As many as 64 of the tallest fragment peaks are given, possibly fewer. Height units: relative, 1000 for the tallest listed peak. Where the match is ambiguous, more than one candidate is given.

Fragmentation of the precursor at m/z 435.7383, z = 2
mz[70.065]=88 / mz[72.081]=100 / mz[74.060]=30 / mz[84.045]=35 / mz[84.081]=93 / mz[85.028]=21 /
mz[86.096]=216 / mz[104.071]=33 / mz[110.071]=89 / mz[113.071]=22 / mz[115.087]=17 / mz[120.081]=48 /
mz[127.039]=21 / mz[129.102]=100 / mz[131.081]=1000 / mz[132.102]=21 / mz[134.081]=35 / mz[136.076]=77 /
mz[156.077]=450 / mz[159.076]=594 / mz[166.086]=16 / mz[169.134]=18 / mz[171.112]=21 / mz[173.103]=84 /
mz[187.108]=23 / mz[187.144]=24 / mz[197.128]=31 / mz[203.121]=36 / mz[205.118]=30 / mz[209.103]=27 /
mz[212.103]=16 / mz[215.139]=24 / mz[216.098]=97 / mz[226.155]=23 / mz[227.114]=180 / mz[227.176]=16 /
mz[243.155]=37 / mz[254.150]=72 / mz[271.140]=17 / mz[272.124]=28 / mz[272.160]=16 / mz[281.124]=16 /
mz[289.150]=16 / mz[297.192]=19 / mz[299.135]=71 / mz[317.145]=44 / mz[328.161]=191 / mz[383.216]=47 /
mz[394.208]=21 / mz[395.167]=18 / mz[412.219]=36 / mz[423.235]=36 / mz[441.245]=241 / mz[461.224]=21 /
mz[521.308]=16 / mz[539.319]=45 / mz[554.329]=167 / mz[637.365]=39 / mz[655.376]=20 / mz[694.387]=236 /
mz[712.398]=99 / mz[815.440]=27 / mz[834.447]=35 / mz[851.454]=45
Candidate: SAGTLLTAH
Chance of being right: 0.99
Next best: none
Mods: none
Molecular formula: C37H63N11O13
Calculated mass: 869.4607 Da
Precursor error: +1.6 ppm
Protein match: Myelin-associated neurite-outgrowth inhibitor (FAM168B, A1KXE4)
Measured neutral mass: 869.462 Da
Residues whose order the peaks leave open: S1-A2
Fragment annotation: a2 at 131.081, b2 at 159.076, y1 at 156.077, y4 at 441.245, y7-H2O at 694.387, Imm-L/I at 86.096, y3 at 328.161, y2 at 227.114, y5 at 554.329, y7 at 712.398, b3 at 216.098, Imm-H at 110.071, int GTL-H2O at 254.150, b4-H2O at 299.135, y8-H2O++ at 383.216, b4 at 317.145, y6-H2O at 637.365, y4-H2O at 423.235, b5-H2O at 412.219, int TL-H2O at 197.128, Imm-T at 74.060, y2-H2O at 209.103, int TL-CO at 187.144, int TL at 215.139, y6 at 655.376, int LL at 227.176, a4 at 289.150, int GTL at 272.160

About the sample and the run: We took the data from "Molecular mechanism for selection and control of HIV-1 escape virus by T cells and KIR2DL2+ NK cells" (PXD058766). The study's record names Homo sapiens and Human immunodeficiency virus 1. The study examines how HLA-C*12:02-restricted CD8+ T cells select an HIV-1 Pol escape mutant (PolV472A) and how KIR2DL2+ NK cells recognise cells infected with it. HLA class I immunopeptidomes were profiled from CD4.221-C*12:02 cells infected with wild-type NL4-3 or the PolV472A mutant virus, each sample split into odd and even HPLC fraction pools. Sample conditions: strain: CD4.221-C*12:02; material: B lymphoblastoid cells; treatment: HIV-1 NL4-3 PolV472A infection; genotype: virus Pol V472A mutant; time: 3 days post infection; extract: HLA class I peptides (W6/32 immunoprecipitation); fraction: even fraction pool. Sample preparation did not include digestion with a protease. Spectrometer: Q Exactive HF.